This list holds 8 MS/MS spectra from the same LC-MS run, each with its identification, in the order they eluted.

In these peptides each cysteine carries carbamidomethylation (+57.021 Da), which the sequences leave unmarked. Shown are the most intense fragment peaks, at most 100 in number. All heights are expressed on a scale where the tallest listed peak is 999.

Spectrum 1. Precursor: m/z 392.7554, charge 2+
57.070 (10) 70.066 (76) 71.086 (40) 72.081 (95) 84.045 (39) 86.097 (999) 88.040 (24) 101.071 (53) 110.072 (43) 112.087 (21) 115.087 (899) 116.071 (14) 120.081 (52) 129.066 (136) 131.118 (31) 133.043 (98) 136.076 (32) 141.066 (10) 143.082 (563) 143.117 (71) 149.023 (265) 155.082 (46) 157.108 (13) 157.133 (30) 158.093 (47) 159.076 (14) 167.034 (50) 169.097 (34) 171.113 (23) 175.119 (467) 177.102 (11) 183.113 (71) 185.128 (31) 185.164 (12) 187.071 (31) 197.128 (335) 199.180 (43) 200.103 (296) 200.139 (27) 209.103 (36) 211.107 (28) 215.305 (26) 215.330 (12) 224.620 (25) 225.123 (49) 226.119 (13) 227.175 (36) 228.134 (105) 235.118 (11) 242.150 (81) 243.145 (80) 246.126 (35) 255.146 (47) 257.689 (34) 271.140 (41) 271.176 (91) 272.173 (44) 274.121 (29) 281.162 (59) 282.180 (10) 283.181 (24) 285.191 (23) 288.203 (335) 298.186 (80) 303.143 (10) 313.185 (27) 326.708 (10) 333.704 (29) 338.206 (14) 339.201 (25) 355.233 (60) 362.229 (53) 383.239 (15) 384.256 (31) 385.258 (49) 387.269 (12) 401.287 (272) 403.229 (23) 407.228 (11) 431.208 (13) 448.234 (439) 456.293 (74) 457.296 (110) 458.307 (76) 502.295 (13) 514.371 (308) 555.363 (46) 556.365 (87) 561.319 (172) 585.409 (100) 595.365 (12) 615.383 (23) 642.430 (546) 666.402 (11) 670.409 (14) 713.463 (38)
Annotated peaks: Imm-L/I = 86.097, internal AG-CO = 101.071, Imm-R-NH3 = 112.087, a2 = 115.087, internal AG = 129.066, b2 = 143.082, y1-H2O = 157.108, internal AL-CO = 157.133, y1-NH3 = 158.093, y1 = 175.119, internal AL = 185.128, internal LL-CO = 199.180, b3 = 200.103, internal LL = 227.175, internal GAL = 242.150, a4 = 243.145, y4++ = 257.689, b4 = 271.140, y2-NH3 = 271.176, y2 = 288.203, internal AGAL = 313.185, internal GALL = 355.233, y3-NH3 = 384.256, y3 = 401.287, y4 = 514.371, y5 = 585.409, y6 = 642.430, y7 = 713.463
Likeliest peptide: AAGALLLR
Chance of being right: 99%
Calculated mass: 783.4967 Da

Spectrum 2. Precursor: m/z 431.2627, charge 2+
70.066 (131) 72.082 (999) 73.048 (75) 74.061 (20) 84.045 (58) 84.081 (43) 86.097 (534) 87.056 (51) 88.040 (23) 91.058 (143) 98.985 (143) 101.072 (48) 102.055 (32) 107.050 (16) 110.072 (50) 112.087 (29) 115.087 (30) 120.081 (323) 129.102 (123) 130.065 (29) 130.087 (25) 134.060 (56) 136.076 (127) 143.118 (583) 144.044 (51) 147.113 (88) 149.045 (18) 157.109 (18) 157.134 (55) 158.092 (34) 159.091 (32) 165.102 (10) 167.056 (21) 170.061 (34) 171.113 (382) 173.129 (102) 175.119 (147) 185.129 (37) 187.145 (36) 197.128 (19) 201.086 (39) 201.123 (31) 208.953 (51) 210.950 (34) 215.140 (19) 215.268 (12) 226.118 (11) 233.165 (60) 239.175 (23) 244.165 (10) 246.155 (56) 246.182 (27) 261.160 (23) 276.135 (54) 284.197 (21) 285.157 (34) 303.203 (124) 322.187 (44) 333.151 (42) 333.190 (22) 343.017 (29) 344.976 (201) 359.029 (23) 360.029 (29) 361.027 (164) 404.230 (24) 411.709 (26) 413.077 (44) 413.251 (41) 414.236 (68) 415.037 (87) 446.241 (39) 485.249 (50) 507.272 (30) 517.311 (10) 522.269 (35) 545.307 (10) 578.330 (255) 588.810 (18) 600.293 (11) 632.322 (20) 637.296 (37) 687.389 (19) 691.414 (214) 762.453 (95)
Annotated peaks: Imm-V = 72.082, Imm-Q-NH3 = 84.045, Imm-K-NH3 = 84.081, Imm-L/I = 86.097, Imm-Q = 101.072, Imm-F = 120.081, y1-H2O = 129.102, y1-NH3 = 130.087, a2 = 143.118, y1 = 147.113, internal AL-CO = 157.134, b2 = 171.113, internal AL = 185.129, internal LF-CO = 233.165, y2 = 246.182, internal LF = 261.160, internal FQ = 276.135, b3 = 284.197, internal QGV = 285.157, y3 = 303.203, b4-H2O = 413.251, y4-NH3 = 414.236, internal LFQG = 446.241, y5 = 578.330, y6 = 691.414, y7 = 762.453
Likeliest peptide: VALFQGVK
Chance of being right: 99%
Calculated mass: 860.5120 Da

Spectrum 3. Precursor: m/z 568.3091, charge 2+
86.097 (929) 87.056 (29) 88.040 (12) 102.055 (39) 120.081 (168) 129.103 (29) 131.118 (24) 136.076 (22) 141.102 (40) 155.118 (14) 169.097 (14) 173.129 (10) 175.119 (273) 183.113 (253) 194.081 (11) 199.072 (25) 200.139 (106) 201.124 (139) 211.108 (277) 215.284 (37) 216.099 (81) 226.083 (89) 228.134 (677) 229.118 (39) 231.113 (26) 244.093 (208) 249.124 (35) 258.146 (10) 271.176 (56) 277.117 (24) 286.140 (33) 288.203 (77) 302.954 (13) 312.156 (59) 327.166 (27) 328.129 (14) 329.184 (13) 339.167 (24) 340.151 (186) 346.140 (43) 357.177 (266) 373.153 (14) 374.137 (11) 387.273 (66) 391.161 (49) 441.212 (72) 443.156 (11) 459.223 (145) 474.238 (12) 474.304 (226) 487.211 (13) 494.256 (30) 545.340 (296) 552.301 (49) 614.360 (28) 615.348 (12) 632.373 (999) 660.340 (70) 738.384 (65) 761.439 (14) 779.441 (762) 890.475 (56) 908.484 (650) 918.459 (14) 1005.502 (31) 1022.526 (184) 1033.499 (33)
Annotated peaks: Imm-L/I = 86.097, Imm-N = 87.056, Imm-E = 102.055, Imm-F = 120.081, y1 = 175.119, a2 = 200.139, b2-NH3 = 211.108, internal NE-CO = 216.099, internal NE-H2O = 226.083, b2 = 228.134, internal NE = 244.093, internal EF-CO = 249.124, internal ASV = 258.146, y2-NH3 = 271.176, internal EF = 277.117, y2 = 288.203, a3 = 329.184, b3-H2O = 339.167, b3-NH3 = 340.151, b3 = 357.177, internal NEF-H2O = 373.153, y3 = 387.273, internal NEF = 391.161, y4 = 474.304, y5 = 545.340, y6-H2O = 614.360, y6-NH3 = 615.348, y6 = 632.373, y7 = 779.441, y8-H2O = 890.475, y8 = 908.484, y9-NH3 = 1005.502, y9 = 1022.526
Likeliest peptide: LNEFSASVLR
Chance of being right: 99%
Calculated mass: 1134.6033 Da

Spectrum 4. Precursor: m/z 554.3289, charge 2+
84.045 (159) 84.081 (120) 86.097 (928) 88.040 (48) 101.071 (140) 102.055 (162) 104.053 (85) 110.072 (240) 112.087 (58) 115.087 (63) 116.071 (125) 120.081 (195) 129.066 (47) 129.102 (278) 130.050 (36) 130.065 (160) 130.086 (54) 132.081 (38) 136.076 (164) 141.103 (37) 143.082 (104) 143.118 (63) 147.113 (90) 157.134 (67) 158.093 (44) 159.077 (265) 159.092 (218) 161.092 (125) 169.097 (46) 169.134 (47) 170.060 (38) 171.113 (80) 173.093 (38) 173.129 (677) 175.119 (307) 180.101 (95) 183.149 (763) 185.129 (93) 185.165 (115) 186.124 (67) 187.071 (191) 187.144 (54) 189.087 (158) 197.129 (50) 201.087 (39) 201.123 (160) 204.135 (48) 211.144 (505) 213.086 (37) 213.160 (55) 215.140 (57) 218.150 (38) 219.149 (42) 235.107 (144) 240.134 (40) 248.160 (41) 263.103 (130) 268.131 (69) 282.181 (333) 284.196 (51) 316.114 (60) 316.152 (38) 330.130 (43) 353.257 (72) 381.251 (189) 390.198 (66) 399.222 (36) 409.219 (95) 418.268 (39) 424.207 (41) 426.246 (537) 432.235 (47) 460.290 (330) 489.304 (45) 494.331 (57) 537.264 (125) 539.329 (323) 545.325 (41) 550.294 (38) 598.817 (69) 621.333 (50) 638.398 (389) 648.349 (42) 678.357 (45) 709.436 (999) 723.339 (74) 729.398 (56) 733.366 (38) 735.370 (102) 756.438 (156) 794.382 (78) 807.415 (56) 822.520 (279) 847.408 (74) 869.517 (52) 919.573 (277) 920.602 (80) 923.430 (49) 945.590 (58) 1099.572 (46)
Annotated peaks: Imm-L/I = 86.097, Imm-R-NH3 = 112.087, y1-NH3 = 158.093, a2 = 161.092, y1 = 175.119, b2 = 189.087, b3-H2O = 268.131, internal PLA = 282.181, internal LAV = 284.196, internal PLAV = 381.251, b4 = 399.222, y4-NH3 = 409.219, y4 = 426.246, y9++ = 460.290, internal PLAVL = 494.331, y5 = 539.329, p-H2O++ = 545.325, y6 = 638.398, y7 = 709.436, y8 = 822.520, y9 = 919.573
Likeliest peptide: STPLAVLPGPR
Chance of being right: 99%
Calculated mass: 1106.6448 Da

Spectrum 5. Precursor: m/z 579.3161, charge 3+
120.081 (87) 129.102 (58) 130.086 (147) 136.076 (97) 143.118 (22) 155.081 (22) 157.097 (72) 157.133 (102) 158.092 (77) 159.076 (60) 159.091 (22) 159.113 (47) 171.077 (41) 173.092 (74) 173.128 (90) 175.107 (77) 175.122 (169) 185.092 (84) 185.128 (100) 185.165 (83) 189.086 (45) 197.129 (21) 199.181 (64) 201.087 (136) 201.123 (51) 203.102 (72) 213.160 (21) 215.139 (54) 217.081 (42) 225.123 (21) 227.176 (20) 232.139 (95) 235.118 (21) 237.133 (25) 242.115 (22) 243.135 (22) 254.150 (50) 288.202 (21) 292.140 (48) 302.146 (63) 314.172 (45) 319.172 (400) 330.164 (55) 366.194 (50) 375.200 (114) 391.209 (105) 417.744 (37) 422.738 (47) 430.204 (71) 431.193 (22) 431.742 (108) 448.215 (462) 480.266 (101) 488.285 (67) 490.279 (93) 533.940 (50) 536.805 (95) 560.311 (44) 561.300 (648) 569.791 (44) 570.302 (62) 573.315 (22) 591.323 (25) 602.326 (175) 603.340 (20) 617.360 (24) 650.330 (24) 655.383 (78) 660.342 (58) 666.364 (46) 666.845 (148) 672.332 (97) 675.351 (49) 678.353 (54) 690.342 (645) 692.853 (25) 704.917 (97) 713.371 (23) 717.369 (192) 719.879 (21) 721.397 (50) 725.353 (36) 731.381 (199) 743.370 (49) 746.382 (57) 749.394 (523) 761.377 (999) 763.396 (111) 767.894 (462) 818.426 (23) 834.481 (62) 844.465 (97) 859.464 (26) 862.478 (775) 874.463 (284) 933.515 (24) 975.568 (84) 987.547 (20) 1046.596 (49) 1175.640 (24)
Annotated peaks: b2 = 155.081, internal AL-CO = 157.133, y1-NH3 = 158.092, internal SA = 159.076, internal TS-H2O = 171.077, internal AE-CO = 173.092, internal VT-CO = 173.128, y1 = 175.122, internal AL = 185.128, internal TS = 189.086, internal LL-CO = 199.181, internal AE = 201.087, internal VT = 201.123, internal EL-CO = 215.139, internal ES = 217.081, internal EL-H2O = 225.123, internal LL = 227.176, y2 = 232.139, internal PH = 235.118, internal HV = 237.133, internal EL = 243.135, b3 = 292.140, y3-NH3 = 302.146, internal LAE = 314.172, y3 = 319.172, internal LES = 330.164, b8-H2O++ = 366.194, b8++ = 375.200, b4 = 391.209, b9-H2O++ = 422.738, y4-H2O = 430.204, y4-NH3 = 431.193, b9++ = 431.742, y4 = 448.215, b10++ = 488.285, b5 = 490.279, y16+++ = 560.311, y5 = 561.300, y11++ = 573.315, b6 = 591.323, b7-H2O = 660.342, y6-H2O = 672.332, b7 = 678.353, y6 = 690.342, a8 = 721.397, b8-H2O = 731.381, y7-H2O = 743.370, b8 = 749.394, y7 = 761.377, a9 = 834.481, b9-H2O = 844.465, b9 = 862.478, y8 = 874.463, b10 = 975.568, y9 = 987.547, b11 = 1046.596, b12 = 1175.640
Likeliest peptide: GPHVVTSALLAELESGR
Chance of being right: 99%
Calculated mass: 1734.9264 Da

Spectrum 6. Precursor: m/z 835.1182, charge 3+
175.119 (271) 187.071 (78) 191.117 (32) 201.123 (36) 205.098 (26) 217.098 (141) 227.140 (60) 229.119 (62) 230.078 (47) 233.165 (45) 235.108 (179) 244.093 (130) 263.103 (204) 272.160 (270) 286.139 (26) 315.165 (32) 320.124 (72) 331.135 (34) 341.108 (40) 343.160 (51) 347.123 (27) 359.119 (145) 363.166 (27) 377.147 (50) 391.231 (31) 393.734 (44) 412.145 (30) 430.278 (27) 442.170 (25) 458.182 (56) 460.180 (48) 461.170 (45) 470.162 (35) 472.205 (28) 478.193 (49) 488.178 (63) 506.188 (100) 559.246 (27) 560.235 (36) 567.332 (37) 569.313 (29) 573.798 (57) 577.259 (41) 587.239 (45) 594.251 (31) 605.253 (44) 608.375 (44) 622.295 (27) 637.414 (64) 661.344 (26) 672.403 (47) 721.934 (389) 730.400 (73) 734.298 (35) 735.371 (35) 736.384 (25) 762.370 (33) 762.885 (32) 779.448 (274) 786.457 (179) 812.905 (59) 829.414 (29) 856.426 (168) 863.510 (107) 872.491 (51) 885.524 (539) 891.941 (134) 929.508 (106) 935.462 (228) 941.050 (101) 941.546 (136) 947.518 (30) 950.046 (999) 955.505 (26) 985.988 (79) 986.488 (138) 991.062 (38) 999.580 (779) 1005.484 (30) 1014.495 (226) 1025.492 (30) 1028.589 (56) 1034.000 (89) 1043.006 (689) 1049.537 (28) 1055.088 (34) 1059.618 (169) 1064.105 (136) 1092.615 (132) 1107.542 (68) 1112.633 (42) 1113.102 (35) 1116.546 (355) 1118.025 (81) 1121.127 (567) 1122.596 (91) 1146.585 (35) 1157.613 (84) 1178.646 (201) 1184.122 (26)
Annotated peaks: y1 = 175.119, internal GE = 187.071, internal EV-CO = 201.123, internal EV = 229.119, internal DGG = 230.078, a2 = 235.108, internal GGE = 244.093, b2 = 263.103, internal GEV = 286.139, b3 = 320.124, internal DVQ = 343.160, internal DGGE = 359.119, b4 = 377.147, a5 = 478.193, b5-H2O = 488.178, b5 = 506.188, a6 = 577.259, b6-H2O = 587.239, b6 = 605.253, y10++ = 608.375, y5 = 637.414, y11++ = 672.403, y12++ = 721.934, b7 = 734.298, b14-H2O++ = 762.370, y13++ = 779.448, y7 = 863.510, y15++ = 885.524, y16-H2O++ = 941.050, y16-H2O++ isotope = 941.546, y16++ = 950.046, y17-NH3++ = 991.062, y17++ = 999.580, y18-H2O++ = 1055.088, y9 = 1059.618, y18++ = 1064.105, y19++ = 1092.615, y20++ = 1121.127, y21++ = 1178.646
Likeliest peptide: FDGGEVEVLDVQRPVPELVLHR
Chance of being right: 99%
Calculated mass: 2502.3231 Da

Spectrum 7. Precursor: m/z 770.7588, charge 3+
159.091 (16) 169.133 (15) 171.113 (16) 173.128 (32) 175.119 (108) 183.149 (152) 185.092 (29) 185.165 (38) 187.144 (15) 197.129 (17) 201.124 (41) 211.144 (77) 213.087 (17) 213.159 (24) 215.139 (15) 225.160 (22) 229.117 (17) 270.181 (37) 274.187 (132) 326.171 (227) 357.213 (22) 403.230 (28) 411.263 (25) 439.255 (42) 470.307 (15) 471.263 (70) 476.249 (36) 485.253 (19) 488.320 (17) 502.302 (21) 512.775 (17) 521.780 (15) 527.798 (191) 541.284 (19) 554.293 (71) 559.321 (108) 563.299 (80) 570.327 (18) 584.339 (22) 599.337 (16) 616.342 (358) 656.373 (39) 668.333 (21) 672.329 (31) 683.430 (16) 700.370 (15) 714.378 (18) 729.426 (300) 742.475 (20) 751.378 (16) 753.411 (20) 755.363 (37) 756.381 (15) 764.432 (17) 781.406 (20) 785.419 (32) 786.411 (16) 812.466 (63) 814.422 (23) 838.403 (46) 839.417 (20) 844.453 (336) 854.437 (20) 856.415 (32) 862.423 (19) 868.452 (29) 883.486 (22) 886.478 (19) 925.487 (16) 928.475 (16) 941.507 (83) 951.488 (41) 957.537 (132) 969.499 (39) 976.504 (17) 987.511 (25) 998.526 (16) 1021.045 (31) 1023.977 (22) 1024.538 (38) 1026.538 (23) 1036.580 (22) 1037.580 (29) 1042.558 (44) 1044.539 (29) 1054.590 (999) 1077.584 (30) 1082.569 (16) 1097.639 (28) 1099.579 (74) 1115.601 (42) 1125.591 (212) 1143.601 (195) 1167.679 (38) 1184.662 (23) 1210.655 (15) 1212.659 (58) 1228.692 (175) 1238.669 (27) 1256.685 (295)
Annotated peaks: internal LG = 171.113, internal LS-CO = 173.128, y1 = 175.119, internal LP-CO = 183.149, internal VL-CO = 185.165, internal TL-CO = 187.144, internal TL-H2O = 197.129, internal LS = 201.124, internal LP = 211.144, internal VL = 213.159, internal TL = 215.139, internal LD = 229.117, b3 = 270.181, y2 = 274.187, internal PLD = 326.171, b4 = 357.213, y3 = 403.230, internal LPLD = 439.255, y4 = 502.302, b10-H2O++ = 512.775, b10++ = 521.780, y10++ = 527.798, y5 = 559.321, b11-H2O++ = 563.299, y11++ = 584.339, y6 = 616.342, y7 = 729.426, b8 = 812.466, y8 = 844.453, b9 = 941.507, y9 = 957.537, y19++ = 1021.045, b10-H2O = 1024.538, y10-H2O = 1036.580, b10 = 1042.558, y10 = 1054.590, y20++ = 1077.584, a11 = 1115.601, b11-H2O = 1125.591, b11 = 1143.601, y11 = 1167.679, a12 = 1228.692, b12-H2O = 1238.669, b12 = 1256.685
Likeliest peptide: GVLSGRLEETTLPLDLGGVEVR
Chance of being right: 99%
Calculated mass: 2309.2591 Da

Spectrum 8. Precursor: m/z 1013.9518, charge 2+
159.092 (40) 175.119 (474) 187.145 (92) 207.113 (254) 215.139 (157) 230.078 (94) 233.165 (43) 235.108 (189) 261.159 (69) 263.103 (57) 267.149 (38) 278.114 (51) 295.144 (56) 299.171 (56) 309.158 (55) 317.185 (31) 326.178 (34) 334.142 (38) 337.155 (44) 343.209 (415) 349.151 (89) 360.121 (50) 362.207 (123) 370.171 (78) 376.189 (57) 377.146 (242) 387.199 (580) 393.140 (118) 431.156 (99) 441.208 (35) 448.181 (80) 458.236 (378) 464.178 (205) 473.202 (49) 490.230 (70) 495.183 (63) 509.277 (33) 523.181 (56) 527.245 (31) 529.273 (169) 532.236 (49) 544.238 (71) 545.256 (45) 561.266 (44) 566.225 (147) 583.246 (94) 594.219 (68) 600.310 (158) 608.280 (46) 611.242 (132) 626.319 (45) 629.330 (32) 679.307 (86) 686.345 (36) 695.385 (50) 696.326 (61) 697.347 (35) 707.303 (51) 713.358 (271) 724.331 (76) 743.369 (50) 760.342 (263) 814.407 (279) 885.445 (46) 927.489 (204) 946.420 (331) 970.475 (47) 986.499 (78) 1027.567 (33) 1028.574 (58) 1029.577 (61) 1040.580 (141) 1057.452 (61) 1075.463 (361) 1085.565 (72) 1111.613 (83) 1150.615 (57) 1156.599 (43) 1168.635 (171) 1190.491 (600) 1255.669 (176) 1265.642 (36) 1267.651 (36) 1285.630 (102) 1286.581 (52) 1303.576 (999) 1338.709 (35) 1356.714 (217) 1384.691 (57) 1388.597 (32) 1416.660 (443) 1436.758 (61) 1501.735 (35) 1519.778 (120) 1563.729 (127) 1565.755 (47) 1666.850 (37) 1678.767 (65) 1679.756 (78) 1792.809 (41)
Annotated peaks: Imm-W = 159.092, y1 = 175.119, a2 = 207.113, internal ND = 230.078, internal FI-CO = 233.165, b2 = 235.108, internal FI = 261.159, internal DF = 263.103, internal YN = 278.114, b3 = 349.151, y3-NH3 = 370.171, internal DFI = 376.189, internal NDF = 377.146, y3 = 387.199, internal YND = 393.140, internal DEW = 431.156, y4-NH3 = 441.208, y4 = 458.236, b4 = 464.178, internal NDFI = 490.230, y5 = 529.273, internal LDEW = 544.238, b5-NH3 = 594.219, y6 = 600.310, b5 = 611.242, b6-NH3 = 707.303, b6 = 724.331, y7 = 760.342, y8 = 946.420, y9-H2O = 1057.452, y9 = 1075.463, y10 = 1190.491, y11 = 1303.576, y12 = 1416.660, y13 = 1563.729, y14 = 1678.767, y14 isotope = 1679.756, y15 = 1792.809
Likeliest peptide: AYNDFILDEWCAAAPDR
Chance of being right: 99%
Calculated mass: 2025.8891 Da

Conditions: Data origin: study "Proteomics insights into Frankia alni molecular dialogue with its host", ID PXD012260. Sample organism: Frankia alni ACN14a. Experimental condition: strain: ACN14a. Digestion: trypsin. The spectra were recorded on Q Exactive.